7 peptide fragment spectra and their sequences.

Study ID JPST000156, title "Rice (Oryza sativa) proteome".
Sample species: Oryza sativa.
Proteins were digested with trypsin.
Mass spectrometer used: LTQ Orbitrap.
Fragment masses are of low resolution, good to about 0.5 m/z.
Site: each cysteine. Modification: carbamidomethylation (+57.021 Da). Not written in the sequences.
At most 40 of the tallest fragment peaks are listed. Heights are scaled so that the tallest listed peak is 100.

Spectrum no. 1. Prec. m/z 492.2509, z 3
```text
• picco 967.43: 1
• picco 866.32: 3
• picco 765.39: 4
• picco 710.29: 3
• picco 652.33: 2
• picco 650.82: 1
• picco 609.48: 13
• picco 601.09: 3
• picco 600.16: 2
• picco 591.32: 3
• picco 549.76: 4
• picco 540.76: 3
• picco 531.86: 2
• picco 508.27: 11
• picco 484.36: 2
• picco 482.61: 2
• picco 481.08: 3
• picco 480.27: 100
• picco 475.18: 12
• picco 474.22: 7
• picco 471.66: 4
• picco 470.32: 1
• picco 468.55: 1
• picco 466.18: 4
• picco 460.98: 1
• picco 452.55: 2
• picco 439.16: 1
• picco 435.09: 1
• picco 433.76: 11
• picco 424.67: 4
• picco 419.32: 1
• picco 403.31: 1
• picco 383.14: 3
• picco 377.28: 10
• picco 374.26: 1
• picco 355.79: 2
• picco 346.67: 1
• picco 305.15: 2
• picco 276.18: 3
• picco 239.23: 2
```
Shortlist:
1. THQGLDLTTMTTR	0.99
Elemental formula: C60H103N19O22S | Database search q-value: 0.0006 | Precursor neutral mass: 1473.731 Da | Residues whose order the peaks leave open: T1-D6, T12-R13
Ion assignments:
276.18,y(2)
305.15,y(5)++
377.28,y(3)
383.14,b(7)++
433.76,b(8)++
475.18,b(9)-H2O++
508.27,y(4)
540.76,b(10)-H2O++
549.76,b(10)++
609.48,y(5)
652.33,b(6)
710.29,y(6)
765.39,b(7)
866.32,b(8)

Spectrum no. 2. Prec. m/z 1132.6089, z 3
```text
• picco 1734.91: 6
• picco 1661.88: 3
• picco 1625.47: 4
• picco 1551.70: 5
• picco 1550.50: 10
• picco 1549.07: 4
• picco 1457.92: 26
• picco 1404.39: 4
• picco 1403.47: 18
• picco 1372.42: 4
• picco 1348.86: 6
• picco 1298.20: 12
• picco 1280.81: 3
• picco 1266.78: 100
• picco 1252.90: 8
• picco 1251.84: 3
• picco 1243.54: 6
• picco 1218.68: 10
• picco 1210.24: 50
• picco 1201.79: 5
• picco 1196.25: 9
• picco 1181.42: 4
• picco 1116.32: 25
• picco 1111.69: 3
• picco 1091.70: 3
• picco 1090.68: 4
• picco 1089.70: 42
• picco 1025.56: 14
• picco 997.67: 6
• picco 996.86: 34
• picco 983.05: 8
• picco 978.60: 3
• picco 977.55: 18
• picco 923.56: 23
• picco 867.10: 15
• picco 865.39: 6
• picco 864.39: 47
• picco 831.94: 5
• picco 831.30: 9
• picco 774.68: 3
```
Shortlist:
1. DLASSLLTPHHAPHAIALFGQAGLLPDAVSTFK	0.99
Elemental formula: C156H243N41O44 | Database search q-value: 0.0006 | Source protein: Os01g0793200 protein (Os01g0793200, Q8RUB8) | Precursor neutral mass: 3394.805 Da | Residues whose order the peaks leave open: D1-A3, S4-L7, P9-H10, H11-A12, P13-I16, A22-L24, P26-V29, S30-F32
Ion assignments:
831.30,b(16)++
864.39,y(8)
865.39,y(8) iso1
867.10,b(17)++
923.56,b(18)++
977.55,y(9)
978.60,y(9) iso1
996.86,b(19)++
1025.56,b(20)++
1089.70,b(21)++
1116.32,b(22)-H2O++
1181.42,y(23)++
1210.24,b(24)++
1218.68,y(12)
1243.54,b(12)
1266.78,b(25)++
1298.20,y(25)++
1348.86,y(26)++
1403.47,y(14)
1404.39,y(14) iso1
1457.92,b(29)++
1549.07,y(30)++
1550.50,y(15)
1625.47,b(32)++
1661.88,b(16)
1734.91,y(17)

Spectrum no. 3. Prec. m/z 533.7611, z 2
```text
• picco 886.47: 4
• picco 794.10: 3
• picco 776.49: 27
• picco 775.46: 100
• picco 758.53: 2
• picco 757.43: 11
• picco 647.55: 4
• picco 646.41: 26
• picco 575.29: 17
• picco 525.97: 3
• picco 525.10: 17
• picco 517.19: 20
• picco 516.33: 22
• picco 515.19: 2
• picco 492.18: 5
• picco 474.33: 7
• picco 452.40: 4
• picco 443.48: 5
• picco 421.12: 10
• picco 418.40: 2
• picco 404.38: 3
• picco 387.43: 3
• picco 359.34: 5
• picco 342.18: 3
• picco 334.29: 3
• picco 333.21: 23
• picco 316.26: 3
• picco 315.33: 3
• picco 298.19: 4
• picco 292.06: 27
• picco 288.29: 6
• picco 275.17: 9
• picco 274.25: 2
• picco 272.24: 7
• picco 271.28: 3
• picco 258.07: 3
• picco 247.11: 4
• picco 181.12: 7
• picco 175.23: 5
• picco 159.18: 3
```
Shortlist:
1. YQEATDALR	0.99
Elemental formula: C45H71N13O17 | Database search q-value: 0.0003 | Precursor neutral mass: 1065.508 Da | Residues whose order the peaks leave open: T5-D6
Ion assignments:
175.23,y(1)
271.28,y(2)-NH3
274.25,b(2)-H2O
275.17,b(2)-NH3
288.29,y(2)
292.06,b(2)
342.18,y(3)-NH3
359.34,y(3)
404.38,b(3)-NH3
421.12,b(3)
452.40,y(8)++
492.18,b(4)
525.10,parent-H2O++
575.29,y(5) or b(5)-H2O
646.41,y(6)
647.55,y(6) iso1
757.43,y(7)-H2O
775.46,y(7)
776.49,y(7) iso1
886.47,y(8)-NH3

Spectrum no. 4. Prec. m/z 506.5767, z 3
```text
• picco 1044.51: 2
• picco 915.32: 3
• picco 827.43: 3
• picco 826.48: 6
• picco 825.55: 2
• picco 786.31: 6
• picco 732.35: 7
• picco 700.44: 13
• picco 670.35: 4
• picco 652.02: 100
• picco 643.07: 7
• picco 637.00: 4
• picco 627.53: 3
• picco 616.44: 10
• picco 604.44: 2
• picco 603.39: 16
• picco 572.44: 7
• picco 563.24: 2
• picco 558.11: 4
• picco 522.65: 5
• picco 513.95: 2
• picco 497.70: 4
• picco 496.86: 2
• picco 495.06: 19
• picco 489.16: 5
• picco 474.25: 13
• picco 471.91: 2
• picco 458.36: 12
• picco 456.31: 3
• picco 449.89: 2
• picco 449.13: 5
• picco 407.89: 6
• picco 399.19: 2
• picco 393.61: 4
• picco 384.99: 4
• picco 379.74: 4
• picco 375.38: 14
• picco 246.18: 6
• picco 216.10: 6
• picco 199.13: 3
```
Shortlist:
1. SQADRDLEEVEAR	0.99
Elemental formula: C60H100N20O26 | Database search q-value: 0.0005 | Precursor neutral mass: 1516.708 Da | Residues whose order the peaks leave open: S1-Q2, D4-L7, A12-R13
Ion assignments:
199.13,b(2)-NH3
216.10,b(2)
246.18,y(2)
375.38,y(3)
393.61,b(7)++
456.31,y(4)-H2O
458.36,b(8)++
474.25,y(4)
522.65,b(9)++
563.24,b(10)-H2O++
572.44,b(10)++
603.39,y(5)
604.44,y(5) iso1
616.44,y(10)++
637.00,b(11)++
652.02,y(11)++
732.35,y(6)
786.31,b(7)
915.32,b(8)
1044.51,b(9)

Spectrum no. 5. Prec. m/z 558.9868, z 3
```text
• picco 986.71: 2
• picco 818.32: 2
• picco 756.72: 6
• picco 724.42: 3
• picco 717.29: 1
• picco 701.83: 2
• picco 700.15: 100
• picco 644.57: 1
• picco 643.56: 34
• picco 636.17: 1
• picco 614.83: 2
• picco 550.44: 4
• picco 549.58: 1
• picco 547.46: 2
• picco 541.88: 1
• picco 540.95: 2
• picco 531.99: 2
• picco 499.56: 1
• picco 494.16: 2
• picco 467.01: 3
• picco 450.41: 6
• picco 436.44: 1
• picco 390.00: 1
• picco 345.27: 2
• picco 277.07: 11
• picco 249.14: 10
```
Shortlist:
1. YLIGEIDASTIPVKR	0.99
Elemental formula: C76H127N19O23 | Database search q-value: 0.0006 | Precursor neutral mass: 1673.939 Da | Residues whose order the peaks leave open: I6-R15
Ion assignments:
249.14,a(2)
277.07,b(2)
467.01,y(13)+++
550.44,y(10)++
614.83,y(11)++
643.56,y(12)++
700.15,y(13)++
756.72,y(14)++

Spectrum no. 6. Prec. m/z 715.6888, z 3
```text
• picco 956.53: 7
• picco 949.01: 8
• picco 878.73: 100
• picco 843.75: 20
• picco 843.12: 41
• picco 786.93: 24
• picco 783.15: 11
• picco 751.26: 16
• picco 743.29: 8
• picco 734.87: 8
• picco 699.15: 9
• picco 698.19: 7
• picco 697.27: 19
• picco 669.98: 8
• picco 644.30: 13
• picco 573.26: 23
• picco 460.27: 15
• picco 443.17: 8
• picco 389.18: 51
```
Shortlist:
1. VDYYEINEAFSAVALANQK	0.90
Elemental formula: C97H145N23O32 | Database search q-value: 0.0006 | Precursor neutral mass: 2144.045 Da | Residues whose order the peaks leave open: V1-E5, N7-A12, N17-K19
Ion assignments:
389.18,y(3)
443.17,y(4)-NH3
460.27,y(4)
573.26,y(5)
644.30,y(6)
669.98,b(5)
743.29,y(7)
751.26,b(13)++
783.15,b(6)
786.93,b(14)++
843.12,b(15)++
878.73,b(16)++

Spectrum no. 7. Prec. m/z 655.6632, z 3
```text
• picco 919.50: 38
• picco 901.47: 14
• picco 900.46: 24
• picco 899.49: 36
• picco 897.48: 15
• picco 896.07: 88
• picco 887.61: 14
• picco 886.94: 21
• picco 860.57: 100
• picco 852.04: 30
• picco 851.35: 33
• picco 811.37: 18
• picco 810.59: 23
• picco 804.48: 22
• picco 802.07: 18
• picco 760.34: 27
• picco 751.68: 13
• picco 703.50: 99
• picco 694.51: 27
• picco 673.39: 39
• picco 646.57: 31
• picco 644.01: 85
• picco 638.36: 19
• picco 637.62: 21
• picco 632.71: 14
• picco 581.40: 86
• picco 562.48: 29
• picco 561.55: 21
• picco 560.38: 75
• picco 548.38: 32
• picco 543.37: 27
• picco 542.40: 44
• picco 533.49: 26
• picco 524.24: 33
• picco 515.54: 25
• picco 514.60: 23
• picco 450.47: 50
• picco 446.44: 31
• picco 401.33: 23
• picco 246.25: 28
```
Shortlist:
1. YGAKPDAETLDMLNTVAR	0.99
Elemental formula: C84H137N23O29S | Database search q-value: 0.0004 | Source protein: Os05g0157200 protein (Os05g0157200, Q0DKK5) | Precursor neutral mass: 1963.968 Da | Residues whose order the peaks leave open: Y1-L10, T15-V16
Ion assignments:
246.25,y(2)
446.44,y(4)
524.24,b(10)++
560.38,y(5)
561.55,y(5) iso1
581.40,b(11)++
673.39,y(6)
694.51,b(13)-H2O++
703.50,b(7) or b(13)++
751.68,b(14)-H2O++
760.34,b(14)++
802.07,b(15)-H2O++
804.48,y(7)
860.57,b(16)++
896.07,b(17)++
919.50,y(8)